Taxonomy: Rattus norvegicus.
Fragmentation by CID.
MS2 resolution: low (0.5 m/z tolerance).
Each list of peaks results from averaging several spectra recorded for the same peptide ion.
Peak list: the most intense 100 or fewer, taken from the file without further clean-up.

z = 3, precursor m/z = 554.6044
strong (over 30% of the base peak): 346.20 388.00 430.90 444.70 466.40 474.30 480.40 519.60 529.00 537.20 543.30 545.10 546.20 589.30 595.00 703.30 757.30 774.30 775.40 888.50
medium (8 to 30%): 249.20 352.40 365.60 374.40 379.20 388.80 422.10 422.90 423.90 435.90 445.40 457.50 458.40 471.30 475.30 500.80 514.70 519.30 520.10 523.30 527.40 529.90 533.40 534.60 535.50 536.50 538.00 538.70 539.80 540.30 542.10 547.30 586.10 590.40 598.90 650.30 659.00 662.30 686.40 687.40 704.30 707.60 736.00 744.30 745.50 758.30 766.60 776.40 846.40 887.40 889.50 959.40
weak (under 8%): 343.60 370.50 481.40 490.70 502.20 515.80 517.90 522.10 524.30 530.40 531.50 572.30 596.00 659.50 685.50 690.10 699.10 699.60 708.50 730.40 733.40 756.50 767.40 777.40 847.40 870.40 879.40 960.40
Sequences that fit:
- MSGPTTDTPAAIQICR 0.90
Mods: none | Molecular formula: C68H116N20O24S2 | Monoisotopic mass: 1660.7913 Da | Bonds covered: 4 of 15
Fragment ions: 444.70 [b9++], 474.30 [b5], 475.30 [b5 isotope], 480.40 [b10++], 519.60 [y4], 595.00 [y11++], 686.40 [y6-NH3], 703.30 [y6], 704.30 [y6 isotope], 756.50 [y7-H2O], 774.30 [y7], 870.40 [b9-H2O], 888.50 [b9], 889.50 [b9 isotope], 959.40 [b10], 960.40 [b10 isotope]